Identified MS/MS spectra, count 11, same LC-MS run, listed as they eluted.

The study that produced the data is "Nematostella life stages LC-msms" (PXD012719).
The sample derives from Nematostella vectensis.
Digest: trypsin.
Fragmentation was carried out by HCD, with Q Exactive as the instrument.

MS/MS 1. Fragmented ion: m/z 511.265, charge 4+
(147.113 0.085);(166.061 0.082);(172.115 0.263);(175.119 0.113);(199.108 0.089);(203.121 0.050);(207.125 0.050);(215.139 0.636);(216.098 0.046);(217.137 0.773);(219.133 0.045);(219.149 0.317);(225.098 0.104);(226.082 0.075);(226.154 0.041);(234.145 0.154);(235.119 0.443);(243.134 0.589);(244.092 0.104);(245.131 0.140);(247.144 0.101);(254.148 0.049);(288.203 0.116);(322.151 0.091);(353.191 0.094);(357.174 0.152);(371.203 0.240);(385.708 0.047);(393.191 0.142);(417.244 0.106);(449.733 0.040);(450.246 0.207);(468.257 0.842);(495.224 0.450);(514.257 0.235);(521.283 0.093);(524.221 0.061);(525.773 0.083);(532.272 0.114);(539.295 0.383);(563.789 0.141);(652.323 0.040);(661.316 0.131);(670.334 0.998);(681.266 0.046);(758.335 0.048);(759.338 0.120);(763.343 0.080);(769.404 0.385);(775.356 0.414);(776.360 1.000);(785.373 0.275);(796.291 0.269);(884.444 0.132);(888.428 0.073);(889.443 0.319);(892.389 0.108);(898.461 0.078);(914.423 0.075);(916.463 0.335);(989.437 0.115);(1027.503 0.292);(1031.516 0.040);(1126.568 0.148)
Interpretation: IENPKTSQEVFVMAPHSK
How sure: very high
Modified residues: none
Formula: C90H144N24O28S
Organism: Nematostella vectensis
Assignments: 147.113 = y1 | 207.125 = PH-CO internal | 215.139 = a2 | 216.098 = SQ internal | 219.149 = VF-CO internal | 225.098 = HS internal | 226.082 = EN-H2O internal | 226.154 = PK internal | 234.145 = y2 | 235.119 = PH internal | 243.134 = b2 | 244.092 = EN internal | 247.144 = VF internal | 322.151 = PHS internal | 353.191 = y3-H2O | 357.174 = b3 | 371.203 = y3 | 385.708 = b7^2+ | 393.191 = APHS internal | 449.733 = b8^2+ | 450.246 = y4-H2O | 468.257 = y4 | 514.257 = b9^2+ | 521.283 = y5-H2O | 539.295 = y5 | 563.789 = b10^2+ | 652.323 = y6-H2O | 670.334 = y6 | 769.404 = y7 | 898.461 = b8 | 916.463 = y8 | 1027.503 = b9 | 1126.568 = b10

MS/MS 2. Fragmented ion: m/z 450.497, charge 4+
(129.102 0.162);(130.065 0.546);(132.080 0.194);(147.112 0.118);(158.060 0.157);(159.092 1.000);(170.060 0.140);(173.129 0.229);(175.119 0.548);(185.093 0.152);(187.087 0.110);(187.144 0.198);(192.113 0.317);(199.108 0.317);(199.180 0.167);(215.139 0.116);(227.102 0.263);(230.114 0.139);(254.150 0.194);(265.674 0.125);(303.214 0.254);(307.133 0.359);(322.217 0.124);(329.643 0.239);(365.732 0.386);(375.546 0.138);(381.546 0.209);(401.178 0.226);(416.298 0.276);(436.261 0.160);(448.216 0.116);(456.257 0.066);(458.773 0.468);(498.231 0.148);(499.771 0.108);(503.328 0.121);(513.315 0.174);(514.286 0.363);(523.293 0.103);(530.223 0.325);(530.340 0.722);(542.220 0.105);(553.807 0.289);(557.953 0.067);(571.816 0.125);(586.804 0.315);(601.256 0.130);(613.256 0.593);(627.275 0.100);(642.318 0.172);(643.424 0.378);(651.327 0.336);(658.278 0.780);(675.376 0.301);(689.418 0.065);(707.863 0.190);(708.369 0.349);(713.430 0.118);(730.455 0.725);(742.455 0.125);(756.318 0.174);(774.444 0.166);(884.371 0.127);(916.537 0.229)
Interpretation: IGTLLESSSHVGDSIKR
How sure: very high
Modified residues: none
Formula: C76H131N23O27
Organism: Nematostella vectensis
Assignments: 175.119 = y1 | 254.150 = b3-H2O | 303.214 = y2 | 416.298 = y3 | 456.257 = y8^2+ | 499.771 = y9^2+ | 503.328 = y4 | 586.804 = y11^2+ | 642.318 = y12-H2O^2+ | 651.327 = y12^2+ | 675.376 = y6 | 707.863 = y13^2+ | 774.444 = y7

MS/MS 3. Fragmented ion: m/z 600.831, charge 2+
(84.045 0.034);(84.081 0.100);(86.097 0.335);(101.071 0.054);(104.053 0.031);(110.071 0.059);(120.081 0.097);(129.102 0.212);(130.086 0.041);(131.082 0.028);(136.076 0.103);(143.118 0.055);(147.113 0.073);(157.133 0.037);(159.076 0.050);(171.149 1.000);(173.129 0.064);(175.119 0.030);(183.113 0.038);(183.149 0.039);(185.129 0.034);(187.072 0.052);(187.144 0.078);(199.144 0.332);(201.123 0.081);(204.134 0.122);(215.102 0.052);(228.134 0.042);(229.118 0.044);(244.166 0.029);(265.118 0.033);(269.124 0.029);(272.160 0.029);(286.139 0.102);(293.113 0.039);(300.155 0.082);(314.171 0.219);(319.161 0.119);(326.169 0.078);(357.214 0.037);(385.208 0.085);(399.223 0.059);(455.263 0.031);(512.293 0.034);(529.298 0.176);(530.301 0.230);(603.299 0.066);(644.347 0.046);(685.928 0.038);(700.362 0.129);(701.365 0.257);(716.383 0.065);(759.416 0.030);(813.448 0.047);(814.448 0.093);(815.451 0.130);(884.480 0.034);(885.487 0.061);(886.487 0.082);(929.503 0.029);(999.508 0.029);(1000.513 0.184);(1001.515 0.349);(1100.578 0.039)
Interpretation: SALNVIHFGSR
How sure: high
Modified residues: none
Formula: C53H85N17O15
Organism: Nematostella vectensis
Assignments: 86.097 = imm. L/I | 110.071 = imm. H | 120.081 = imm. F | 131.082 = a2 | 159.076 = b2 | 175.119 = y1 | 244.166 = a3 | 272.160 = b3 | 399.223 = y7-H2O^2+ | 603.299 = y5 | 716.383 = y6 | 815.451 = y7 | 929.503 = y8

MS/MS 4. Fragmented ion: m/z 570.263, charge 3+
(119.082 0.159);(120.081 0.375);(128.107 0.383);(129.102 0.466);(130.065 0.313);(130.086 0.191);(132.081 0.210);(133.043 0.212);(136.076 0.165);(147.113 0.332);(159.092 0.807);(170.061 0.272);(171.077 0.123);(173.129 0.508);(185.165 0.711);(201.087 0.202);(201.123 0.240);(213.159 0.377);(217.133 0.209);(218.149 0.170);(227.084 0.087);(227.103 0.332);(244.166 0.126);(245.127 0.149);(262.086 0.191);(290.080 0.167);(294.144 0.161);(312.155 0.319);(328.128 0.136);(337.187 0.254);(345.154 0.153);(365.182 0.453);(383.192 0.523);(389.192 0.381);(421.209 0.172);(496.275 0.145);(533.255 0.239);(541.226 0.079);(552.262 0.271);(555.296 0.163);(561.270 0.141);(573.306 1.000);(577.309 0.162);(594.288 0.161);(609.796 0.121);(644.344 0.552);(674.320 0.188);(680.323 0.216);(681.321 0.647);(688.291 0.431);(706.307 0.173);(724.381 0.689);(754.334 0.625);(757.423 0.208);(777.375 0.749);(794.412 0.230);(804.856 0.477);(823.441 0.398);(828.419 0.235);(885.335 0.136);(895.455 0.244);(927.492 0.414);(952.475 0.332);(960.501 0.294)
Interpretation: EGDKEFPEPFADEAK
How sure: high
Modified residues: none
Formula: C76H109N17O28
Organism: Nematostella vectensis
Assignments: 120.081 = imm. F | 129.102 = y1-H2O | 130.086 = y1-NH3 | 147.113 = y1 | 201.123 = y2-NH3 | 218.149 = y2 | 389.192 = y7^2+ | 533.255 = y5 | 541.226 = b5-H2O | 680.323 = y6 | 688.291 = b6-H2O | 706.307 = b6 | 777.375 = y7

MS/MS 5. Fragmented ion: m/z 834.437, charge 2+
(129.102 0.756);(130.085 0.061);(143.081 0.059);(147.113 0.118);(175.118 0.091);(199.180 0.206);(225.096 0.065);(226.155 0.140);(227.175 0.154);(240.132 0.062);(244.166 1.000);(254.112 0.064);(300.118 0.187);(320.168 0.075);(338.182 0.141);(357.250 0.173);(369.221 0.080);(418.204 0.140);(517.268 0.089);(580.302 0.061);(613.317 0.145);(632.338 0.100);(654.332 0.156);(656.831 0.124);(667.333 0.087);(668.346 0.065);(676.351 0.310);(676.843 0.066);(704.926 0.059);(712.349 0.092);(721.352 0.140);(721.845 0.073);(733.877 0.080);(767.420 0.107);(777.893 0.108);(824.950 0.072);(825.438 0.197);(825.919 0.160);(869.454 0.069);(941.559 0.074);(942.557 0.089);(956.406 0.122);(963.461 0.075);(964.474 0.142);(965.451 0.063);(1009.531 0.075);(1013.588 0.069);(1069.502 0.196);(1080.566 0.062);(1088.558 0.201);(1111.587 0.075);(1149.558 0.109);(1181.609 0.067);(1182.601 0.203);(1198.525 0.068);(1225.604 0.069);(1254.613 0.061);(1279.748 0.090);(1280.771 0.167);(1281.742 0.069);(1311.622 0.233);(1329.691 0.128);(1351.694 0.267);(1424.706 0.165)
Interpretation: ILESHSEC[+57.0215]ILELPK
How sure: very high
Modified residues: carbamidomethylation on C8
Formula: C73H122N18O24S
Organism: Nematostella vectensis
Assignments: 129.102 = y1-H2O | 130.085 = y1-NH3 | 147.113 = y1 | 199.180 = a2 | 225.096 = SH internal | 226.155 = y2-H2O | 227.175 = b2 | 244.166 = y2 | 357.250 = y3 | 580.302 = b5 | 613.317 = y10^2+ | 656.831 = y11^2+ | 667.333 = b6 | 712.349 = y12-H2O^2+ | 721.352 = y12^2+ | 777.893 = y13^2+ | 825.438 = p-H2O^2+ | 825.919 = p-NH3^2+ | 956.406 = b8 | 1069.502 = b9 | 1088.558 = y9 | 1182.601 = b10 | 1225.604 = y10 | 1311.622 = b11 | 1424.706 = b12

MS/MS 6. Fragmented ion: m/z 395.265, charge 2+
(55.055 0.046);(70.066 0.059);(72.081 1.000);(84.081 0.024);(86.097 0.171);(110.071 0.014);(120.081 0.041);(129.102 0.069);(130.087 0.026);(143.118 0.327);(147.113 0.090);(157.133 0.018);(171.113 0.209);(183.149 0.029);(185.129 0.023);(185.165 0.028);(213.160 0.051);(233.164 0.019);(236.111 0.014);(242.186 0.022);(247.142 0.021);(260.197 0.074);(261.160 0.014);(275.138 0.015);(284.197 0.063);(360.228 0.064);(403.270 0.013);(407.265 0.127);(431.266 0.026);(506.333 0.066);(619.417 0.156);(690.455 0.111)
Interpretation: VALVFLK
How sure: very high
Modified residues: none
Formula: C40H68N8O8
Assignments: 72.081 = imm. V | 84.081 = imm. K-NH3 | 86.097 = imm. L/I | 120.081 = imm. F | 129.102 = y1-H2O | 130.087 = y1-NH3 | 143.118 = a2 | 147.113 = y1 | 157.133 = AL-CO internal | 171.113 = b2 | 185.129 = AL internal | 185.165 = LV-CO internal | 213.160 = LV internal | 233.164 = FL-CO internal | 242.186 = y2-H2O | 247.142 = VF internal | 260.197 = y2 | 261.160 = FL internal | 284.197 = b3 | 360.228 = LVF internal | 407.265 = y3 | 431.266 = ALVF internal | 506.333 = y4 | 619.417 = y5 | 690.455 = y6

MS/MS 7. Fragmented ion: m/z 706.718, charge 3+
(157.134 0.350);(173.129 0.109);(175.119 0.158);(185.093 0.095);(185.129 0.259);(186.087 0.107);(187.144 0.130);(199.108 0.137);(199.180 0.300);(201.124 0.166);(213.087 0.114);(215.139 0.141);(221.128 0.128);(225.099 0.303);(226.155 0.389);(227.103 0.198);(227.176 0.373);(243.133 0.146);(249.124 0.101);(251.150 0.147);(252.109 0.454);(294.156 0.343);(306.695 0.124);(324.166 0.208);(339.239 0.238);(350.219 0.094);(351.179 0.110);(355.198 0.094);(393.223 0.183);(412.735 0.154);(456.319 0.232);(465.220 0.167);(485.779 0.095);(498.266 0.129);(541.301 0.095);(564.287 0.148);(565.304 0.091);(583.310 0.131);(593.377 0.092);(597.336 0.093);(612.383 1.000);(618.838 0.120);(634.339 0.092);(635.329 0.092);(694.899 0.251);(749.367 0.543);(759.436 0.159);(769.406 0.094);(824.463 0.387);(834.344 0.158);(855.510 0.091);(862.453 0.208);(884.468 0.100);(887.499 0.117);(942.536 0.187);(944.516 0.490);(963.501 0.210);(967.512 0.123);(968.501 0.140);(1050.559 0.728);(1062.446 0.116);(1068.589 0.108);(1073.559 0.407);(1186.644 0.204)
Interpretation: ALTSLEDPKIPEPDPLVQR
How sure: high
Modified residues: none
Formula: C94H156N24O31
Organism: Nematostella vectensis
Assignments: 157.134 = a2 | 175.119 = y1 | 185.129 = b2 | 306.695 = y5^2+ | 339.239 = PKI internal | 355.198 = b4-H2O | 412.735 = y7^2+ | 612.383 = y5 | 694.899 = y12^2+ | 824.463 = y7 | 967.512 = y17^2+ | 1050.559 = y9 | 1068.589 = b10

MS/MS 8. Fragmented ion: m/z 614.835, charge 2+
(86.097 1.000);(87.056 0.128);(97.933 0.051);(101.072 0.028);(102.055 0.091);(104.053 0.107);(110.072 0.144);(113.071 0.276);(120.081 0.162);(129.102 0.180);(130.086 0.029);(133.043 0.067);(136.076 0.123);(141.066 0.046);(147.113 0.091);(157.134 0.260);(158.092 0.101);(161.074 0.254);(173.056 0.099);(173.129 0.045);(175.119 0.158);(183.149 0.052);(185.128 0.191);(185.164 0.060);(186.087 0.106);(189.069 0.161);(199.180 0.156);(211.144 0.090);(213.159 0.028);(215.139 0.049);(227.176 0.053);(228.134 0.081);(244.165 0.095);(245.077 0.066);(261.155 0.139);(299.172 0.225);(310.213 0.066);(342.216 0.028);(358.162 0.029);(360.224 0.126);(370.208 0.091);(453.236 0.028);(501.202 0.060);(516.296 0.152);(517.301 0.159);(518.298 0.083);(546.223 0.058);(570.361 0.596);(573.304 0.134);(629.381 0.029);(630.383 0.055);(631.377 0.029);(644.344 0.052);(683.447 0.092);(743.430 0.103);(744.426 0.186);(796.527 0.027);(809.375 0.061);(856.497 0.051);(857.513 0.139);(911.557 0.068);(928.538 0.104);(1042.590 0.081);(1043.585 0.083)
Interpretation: GMEDLIPIVNK
How sure: very high
Modified residues: none
Formula: C54H93N13O17S
Organism: Nematostella vectensis
Assignments: 86.097 = imm. L/I | 87.056 = imm. N | 102.055 = imm. E | 104.053 = imm. M | 129.102 = y1-H2O | 130.086 = y1-NH3 | 147.113 = y1 | 161.074 = a2 | 189.069 = b2 | 261.155 = y2 | 310.213 = PIV internal | 342.216 = y3-H2O | 358.162 = EDL internal | 360.224 = y3 | 546.223 = b5 | 570.361 = y5 | 683.447 = y6 | 796.527 = y7 | 911.557 = y8

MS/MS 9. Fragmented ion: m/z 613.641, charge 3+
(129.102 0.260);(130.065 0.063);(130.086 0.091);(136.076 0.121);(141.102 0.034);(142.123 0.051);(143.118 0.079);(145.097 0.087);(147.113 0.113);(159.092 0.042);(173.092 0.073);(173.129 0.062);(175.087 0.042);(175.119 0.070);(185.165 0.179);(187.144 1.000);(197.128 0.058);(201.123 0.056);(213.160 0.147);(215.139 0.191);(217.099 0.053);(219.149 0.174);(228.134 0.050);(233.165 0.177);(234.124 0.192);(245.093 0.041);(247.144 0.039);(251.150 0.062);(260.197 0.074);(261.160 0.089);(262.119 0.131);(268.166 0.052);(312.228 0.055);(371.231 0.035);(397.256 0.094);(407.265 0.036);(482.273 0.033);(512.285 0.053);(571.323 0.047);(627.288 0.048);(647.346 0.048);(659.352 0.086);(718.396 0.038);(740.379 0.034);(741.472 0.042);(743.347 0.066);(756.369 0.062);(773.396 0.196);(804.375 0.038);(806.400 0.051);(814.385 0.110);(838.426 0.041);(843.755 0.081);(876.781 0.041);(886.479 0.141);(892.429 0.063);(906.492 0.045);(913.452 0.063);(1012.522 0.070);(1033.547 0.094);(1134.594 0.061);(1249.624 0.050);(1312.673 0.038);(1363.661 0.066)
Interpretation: TLNFNDTFLNFDHLK
How sure: very high
Modified residues: none
Formula: C85H123N21O25
Organism: Nematostella vectensis
Assignments: 129.102 = y1-H2O | 130.086 = y1-NH3 | 147.113 = y1 | 187.144 = a2 | 197.128 = b2-H2O | 215.139 = b2 | 228.134 = LN internal | 233.165 = FL-CO internal | 234.124 = NF-CO internal | 251.150 = HL internal | 260.197 = y2 | 261.160 = FL internal | 262.119 = NF internal | 397.256 = y3 | 512.285 = y4 | 659.352 = y5 | 756.369 = y6-NH3 | 773.396 = y6 | 804.375 = y13-NH3^2+ | 886.479 = y7 | 1033.547 = y8 | 1134.594 = y9 | 1249.624 = y10 | 1363.661 = y11

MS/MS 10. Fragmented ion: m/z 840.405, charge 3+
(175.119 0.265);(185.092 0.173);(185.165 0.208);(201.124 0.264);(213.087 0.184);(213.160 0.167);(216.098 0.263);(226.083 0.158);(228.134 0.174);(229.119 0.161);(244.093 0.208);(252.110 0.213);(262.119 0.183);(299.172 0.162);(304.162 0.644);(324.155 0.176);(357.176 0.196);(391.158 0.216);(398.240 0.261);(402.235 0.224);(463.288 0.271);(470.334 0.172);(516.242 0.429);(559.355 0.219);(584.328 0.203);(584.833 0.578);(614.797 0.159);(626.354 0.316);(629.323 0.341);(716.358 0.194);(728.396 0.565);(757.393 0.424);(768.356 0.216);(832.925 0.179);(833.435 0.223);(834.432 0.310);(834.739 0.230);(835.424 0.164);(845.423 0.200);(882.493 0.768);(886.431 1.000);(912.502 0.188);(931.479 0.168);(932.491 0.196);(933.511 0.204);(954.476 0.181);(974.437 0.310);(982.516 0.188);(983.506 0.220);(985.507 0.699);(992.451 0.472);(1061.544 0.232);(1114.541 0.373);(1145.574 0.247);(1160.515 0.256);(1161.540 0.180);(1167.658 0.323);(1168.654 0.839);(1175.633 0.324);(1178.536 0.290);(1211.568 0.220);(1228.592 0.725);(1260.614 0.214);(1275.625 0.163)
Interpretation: ETFDKLEEWLNEVEMYSTKK
How sure: high
Modified residues: none
Formula: C113H171N25O38S
Organism: Nematostella vectensis
Assignments: 213.087 = b2-H2O | 357.176 = LNE internal | 463.288 = y4 | 614.797 = y10^2+ | 626.354 = y5 | 716.358 = b6-H2O | 757.393 = y6 | 834.739 = p-NH3^3+ | 886.431 = y7 | 974.437 = b8-H2O | 985.507 = y8 | 992.451 = b8 | 1114.541 = y9 | 1160.515 = b9-H2O | 1178.536 = b9 | 1211.568 = y10-NH3 | 1228.592 = y10

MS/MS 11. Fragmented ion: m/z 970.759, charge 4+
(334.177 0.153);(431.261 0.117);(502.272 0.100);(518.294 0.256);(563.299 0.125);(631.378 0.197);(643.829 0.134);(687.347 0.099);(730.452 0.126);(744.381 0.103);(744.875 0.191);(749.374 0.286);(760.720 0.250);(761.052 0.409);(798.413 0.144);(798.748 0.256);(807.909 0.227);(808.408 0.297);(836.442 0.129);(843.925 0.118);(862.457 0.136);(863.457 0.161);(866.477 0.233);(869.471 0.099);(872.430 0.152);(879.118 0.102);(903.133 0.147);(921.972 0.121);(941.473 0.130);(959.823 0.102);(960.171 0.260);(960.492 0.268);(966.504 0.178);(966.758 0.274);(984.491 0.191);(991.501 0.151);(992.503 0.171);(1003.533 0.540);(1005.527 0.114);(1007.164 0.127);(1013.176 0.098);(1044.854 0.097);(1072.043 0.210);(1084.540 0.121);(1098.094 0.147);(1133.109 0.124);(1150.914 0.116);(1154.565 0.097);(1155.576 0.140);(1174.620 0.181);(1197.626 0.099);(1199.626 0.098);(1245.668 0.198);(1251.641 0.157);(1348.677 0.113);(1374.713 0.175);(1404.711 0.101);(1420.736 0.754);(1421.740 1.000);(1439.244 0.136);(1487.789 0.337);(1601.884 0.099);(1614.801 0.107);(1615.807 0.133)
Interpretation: KGVSSFFLHPGESLEAGVQTAHILEADESLVLSAVNK
How sure: very high
Modified residues: none
Formula: C173H275N45O56
Organism: Nematostella vectensis
Assignments: 431.261 = y4 | 502.272 = b9^2+ | 518.294 = y5 | 631.378 = y6 | 643.829 = b12^2+ | 687.347 = b13^2+ | 730.452 = y7 | 760.720 = b22^3+ | 761.052 = b22^3+ isotope | 798.413 = b23^3+ | 798.748 = y23^3+ | 808.408 = b15^2+ | 836.442 = y24^3+ | 843.925 = b16^2+ | 866.477 = b8 | 869.471 = y16^2+ | 872.430 = b17^2+ | 879.118 = b25^3+ | 921.972 = b18^2+ | 959.823 = y28^3+ | 966.504 = p-NH3^4+ | 966.758 = p-NH3^4+ isotope | 1003.533 = b9 | 1005.527 = y29^3+ | 1013.176 = b29^3+ | 1072.043 = b21^2+ | 1133.109 = y22^2+ | 1174.620 = y11 | 1197.626 = y23^2+ | 1245.668 = y12 | 1374.713 = y13 | 1439.244 = y28^2+ | 1487.789 = y14 | 1615.807 = b15